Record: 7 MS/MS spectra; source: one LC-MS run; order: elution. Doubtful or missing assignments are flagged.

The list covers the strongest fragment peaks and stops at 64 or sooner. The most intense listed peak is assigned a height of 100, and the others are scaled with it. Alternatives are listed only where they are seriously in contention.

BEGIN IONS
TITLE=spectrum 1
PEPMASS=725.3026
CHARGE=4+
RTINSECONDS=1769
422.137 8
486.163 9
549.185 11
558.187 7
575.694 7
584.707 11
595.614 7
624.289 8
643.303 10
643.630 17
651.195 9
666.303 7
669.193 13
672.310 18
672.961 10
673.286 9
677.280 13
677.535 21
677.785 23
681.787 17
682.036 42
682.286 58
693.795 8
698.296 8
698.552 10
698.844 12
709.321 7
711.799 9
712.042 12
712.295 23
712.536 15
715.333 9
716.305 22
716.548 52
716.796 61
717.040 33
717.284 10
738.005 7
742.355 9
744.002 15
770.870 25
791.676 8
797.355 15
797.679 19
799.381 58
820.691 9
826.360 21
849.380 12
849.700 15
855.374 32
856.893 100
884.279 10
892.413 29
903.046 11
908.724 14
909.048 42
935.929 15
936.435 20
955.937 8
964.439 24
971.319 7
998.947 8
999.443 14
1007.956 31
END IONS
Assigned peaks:
  698.844 y12^2
  742.355 y13^2
  770.870 y14^2
  799.381 y15^2
  856.893 y16^2
  892.413 y17^2
  935.929 y18^2
  624.289 y18^3
  964.439 y19^2
  643.303 y19^3
  1007.956 y20^2
  672.310 y20^3
  744.002 y22^3
  797.355 y23^3
  826.360 y24^3
  855.374 y25^3
  908.724 y26^3
  681.787 y26^4
  422.137 b4
  669.193 b6
  884.279 b8
  971.319 b9
  955.937 y19-NH3^2
  998.947 y20-H2O^2
  999.443 y20-NH3^2
  651.195 b6-H2O
  682.036 y26^4 M+1
  682.286 y26^4 M+2
  936.435 y18^2 M+1
Match: SSC[Carbamidomethyl]SSC[Carbamidomethyl]SQSGSADGGSTNGC[Carbamidomethyl]NHERAPLK
Est. probability: 99%
Close rivals: none close
Precursor mass error: +3.1 ppm; Intensity explained: 54%

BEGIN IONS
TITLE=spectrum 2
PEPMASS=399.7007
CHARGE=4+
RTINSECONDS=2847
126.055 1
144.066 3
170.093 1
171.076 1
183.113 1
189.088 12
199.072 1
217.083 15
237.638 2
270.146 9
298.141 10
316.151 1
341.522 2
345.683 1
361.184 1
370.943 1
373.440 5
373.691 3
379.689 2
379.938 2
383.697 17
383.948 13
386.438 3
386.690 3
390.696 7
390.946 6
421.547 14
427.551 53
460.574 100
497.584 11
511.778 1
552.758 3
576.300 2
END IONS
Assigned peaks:
  361.184 y3
  237.638 y4^2
  511.778 y9^2
  341.522 y9^3
  576.300 y10^2
  427.551 y11^3
  460.574 y12^3
  345.683 y12^4
  370.943 y13^4
  217.083 b2
  316.151 b3
  199.072 b2-H2O
  298.141 b3-H2O
  552.758 b10-H2O^2
  189.088 a2
Match: DTVEESARPHLEGR
Est. probability: 90%
Close rivals: none close
Precursor mass error: +2.3 ppm; Intensity explained: 67%

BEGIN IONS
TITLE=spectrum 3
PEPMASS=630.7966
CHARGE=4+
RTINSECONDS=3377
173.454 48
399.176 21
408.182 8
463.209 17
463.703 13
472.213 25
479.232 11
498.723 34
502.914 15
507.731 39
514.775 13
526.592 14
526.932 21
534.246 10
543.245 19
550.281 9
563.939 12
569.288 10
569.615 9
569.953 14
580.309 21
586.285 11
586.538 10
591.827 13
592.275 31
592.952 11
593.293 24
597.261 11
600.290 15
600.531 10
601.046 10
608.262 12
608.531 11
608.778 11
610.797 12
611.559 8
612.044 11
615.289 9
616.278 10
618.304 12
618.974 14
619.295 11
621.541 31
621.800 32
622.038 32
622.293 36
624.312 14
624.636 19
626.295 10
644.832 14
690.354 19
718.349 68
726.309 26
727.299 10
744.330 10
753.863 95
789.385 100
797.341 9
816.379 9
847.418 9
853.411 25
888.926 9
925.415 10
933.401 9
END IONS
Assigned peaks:
  580.309 y11^2
  644.832 y12^2
  718.349 y13^2
  479.232 y13^3
  753.863 y14^2
  502.914 y14^3
  789.385 y15^2
  526.592 y15^3
  853.411 y16^2
  569.288 y16^3
  888.926 y17^2
  592.952 y17^3
  744.330 b6
  408.182 b7^2
  472.213 b8^2
  507.731 b9^2
  543.245 b10^2
  597.261 b5-H2O
  726.309 b6-H2O
  727.299 b6-NH3
  797.341 b7-H2O
  399.176 b7-H2O^2
  925.415 b8-H2O
  463.209 b8-H2O^2
  463.703 b8-NH3^2
  498.723 b9-H2O^2
  534.246 b10-H2O^2
  608.262 b11-NH3^2
  626.295 precursor-H2O^4
Match: EEREAEAQAAM[Oxidation]EANSEGSLTRPK
Est. probability: 90%
Close rivals: none close
Precursor mass error: +0.6 ppm; Intensity explained: 54%

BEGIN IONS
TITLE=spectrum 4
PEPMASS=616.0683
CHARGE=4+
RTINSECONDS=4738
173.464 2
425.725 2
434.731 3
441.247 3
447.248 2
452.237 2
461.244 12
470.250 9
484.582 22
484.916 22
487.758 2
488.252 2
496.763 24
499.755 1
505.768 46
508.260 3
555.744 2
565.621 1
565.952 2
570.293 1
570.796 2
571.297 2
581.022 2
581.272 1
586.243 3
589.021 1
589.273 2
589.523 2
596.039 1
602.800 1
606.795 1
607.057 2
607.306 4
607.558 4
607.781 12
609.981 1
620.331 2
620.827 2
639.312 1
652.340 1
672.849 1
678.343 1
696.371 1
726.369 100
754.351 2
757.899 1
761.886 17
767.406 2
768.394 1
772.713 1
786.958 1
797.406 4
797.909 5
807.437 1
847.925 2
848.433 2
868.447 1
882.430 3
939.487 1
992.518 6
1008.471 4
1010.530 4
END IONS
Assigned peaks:
  570.796 y10^2
  620.331 y11^2
  726.369 y13^2
  484.582 y13^3
  761.886 y14^2
  508.260 y14^3
  797.406 y15^2
  847.925 y16^2
  565.621 y16^3
  441.247 b4
  696.371 b7
  767.406 b8
  868.447 b9
  434.731 b9^2
  939.487 b10
  470.250 b10^2
  1010.530 b11
  505.768 b11^2
  425.725 b9-H2O^2
  461.244 b10-H2O^2
  992.518 b11-H2O
  496.763 b11-H2O^2
  602.800 b13-H2O^2
  652.340 b14-H2O^2
  484.916 y13^3 M+1
  565.952 y16^3 M+1
  571.297 y10^2 M+1
  620.827 y11^2 M+1
  797.909 y15^2 M+1
  848.433 y16^2 M+1
Match: KPNTPSAATAAPDVPFNSTGSFKR
Est. probability: 90%
Close rivals: none close
Precursor mass error: +1.8 ppm; Intensity explained: 82%

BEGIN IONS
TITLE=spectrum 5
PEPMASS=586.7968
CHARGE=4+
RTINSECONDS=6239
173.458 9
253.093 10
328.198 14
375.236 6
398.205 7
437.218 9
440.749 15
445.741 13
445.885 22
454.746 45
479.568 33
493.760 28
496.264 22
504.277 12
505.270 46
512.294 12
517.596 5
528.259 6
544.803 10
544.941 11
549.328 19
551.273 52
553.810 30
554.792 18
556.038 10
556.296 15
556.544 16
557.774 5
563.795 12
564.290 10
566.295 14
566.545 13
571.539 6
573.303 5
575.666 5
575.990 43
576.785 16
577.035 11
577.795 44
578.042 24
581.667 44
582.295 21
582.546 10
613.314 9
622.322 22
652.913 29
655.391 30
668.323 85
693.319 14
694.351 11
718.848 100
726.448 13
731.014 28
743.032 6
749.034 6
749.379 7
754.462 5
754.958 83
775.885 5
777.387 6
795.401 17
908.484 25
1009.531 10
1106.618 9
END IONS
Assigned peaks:
  375.236 y3
  512.294 y4
  437.218 y7^2
  493.760 y8^2
  551.273 y9^2
  668.323 y11^2
  445.885 y11^3
  718.848 y12^2
  479.568 y12^3
  749.034 y19^3
  694.351 b6
  795.401 b7
  398.205 b7^2
  908.484 b8
  454.746 b8^2
  1009.531 b9
  505.270 b9^2
  622.322 b11^2
  777.387 b7-H2O
  445.741 b8-H2O^2
  496.264 b9-H2O^2
  577.795 b10-H2O^2
  613.314 b11-H2O^2
  582.295 precursor-H2O^4
  582.546 precursor-NH3^4
Match: VPRPEDTLTYADLDM[Oxidation]VHLSR
Est. probability: 99%
Close rivals: none close
Precursor mass error: +2.2 ppm; Intensity explained: 51%

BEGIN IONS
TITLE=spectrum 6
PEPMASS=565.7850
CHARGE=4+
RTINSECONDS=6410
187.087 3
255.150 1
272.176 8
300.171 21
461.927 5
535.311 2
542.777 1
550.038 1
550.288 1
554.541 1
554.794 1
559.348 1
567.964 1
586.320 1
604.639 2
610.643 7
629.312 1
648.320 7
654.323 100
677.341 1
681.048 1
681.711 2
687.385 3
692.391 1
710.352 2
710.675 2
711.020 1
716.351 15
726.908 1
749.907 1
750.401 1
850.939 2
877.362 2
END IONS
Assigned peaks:
  559.348 y5
  535.311 y9^2
  692.391 y12^2
  461.927 y12^3
  749.907 y13^2
  850.939 y15^2
  610.643 y16^3
  654.323 y17^3
  716.351 y18^3
  300.171 b2
  877.362 b7
  272.176 a2
Match: LWMEAMDGKEPIYHTPITK
Est. probability: 90%
Close rivals: none close
Precursor mass error: +1.8 ppm; Intensity explained: 82%

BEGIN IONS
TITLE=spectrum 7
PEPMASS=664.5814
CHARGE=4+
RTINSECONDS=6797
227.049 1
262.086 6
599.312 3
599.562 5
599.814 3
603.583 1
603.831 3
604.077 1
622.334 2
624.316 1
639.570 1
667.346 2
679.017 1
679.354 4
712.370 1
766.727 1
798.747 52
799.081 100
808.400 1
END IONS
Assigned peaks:
  667.346 y12^2
  679.017 y18^3
  798.747 y21^3
  599.312 y21^4
  262.086 b2
  599.562 y21^4 M+1
  599.814 y21^4 M+2
  799.081 y21^3 M+1
Match: TC[Carbamidomethyl]PYVSFRVPDYPGDDGSVLVRR
Est. probability: 60%
Close rivals: none close

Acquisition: organism=Mus musculus. Recorded for this sample: run type: fraction series; strain: C57BL/6; material: cerebellum; extract: synaptosome fraction; treatment: DSSO cross-linking; fraction: SCX fraction 18. Protease: trypsin. How were the spectra acquired? On LTQ Orbitrap Elite, using CID.